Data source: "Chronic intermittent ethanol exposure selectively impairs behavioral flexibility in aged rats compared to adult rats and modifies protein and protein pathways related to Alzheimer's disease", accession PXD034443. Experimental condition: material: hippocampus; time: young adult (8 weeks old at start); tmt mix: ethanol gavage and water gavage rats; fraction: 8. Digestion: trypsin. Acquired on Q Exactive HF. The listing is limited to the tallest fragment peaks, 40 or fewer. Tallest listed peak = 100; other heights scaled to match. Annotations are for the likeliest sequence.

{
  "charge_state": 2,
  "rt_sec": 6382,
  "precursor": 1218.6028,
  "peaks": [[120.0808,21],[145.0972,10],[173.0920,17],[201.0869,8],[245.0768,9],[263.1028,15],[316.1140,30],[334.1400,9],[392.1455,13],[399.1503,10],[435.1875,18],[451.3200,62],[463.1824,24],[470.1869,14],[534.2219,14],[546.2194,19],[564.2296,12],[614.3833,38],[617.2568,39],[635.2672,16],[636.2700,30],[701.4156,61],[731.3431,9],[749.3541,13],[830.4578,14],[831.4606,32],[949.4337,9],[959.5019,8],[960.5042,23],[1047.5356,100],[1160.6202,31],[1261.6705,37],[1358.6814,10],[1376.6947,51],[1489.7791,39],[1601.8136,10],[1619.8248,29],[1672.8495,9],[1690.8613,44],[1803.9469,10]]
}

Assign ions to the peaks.
451.3200 = y_1 +K[TMTpro]; 614.3833 = y_2 +Y; 701.4156 = y_3 +S; 830.4578 = y_4 +E; 959.5019 = y_5 +E; 173.0920 = b_2 +TA; 435.1875 = b_4 +FD; 564.2296 = b_5 +E; 635.2672 = b_6 +A; 546.2194 = b_5-H2O; 617.2568 = b_6-H2O; 145.0972 = a_2; 316.1140 = internal-DEA; 334.1400 = internal-AFD; 392.1455 = internal-FDE; 463.1824 = internal-AFDE; 120.0808 = immonium F

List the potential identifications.
TAFDEAIAELDTLSEESYK[TMTpro], probability 99%

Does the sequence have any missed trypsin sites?
Missed cleavages: none.

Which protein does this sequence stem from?
14-3-3 protein zeta/delta (Ywhaz, P63102), residues 194 to 212.

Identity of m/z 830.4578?
Identity of m/z 830.4578: y_4 - the last 4 residues (ESYK), charge 1+.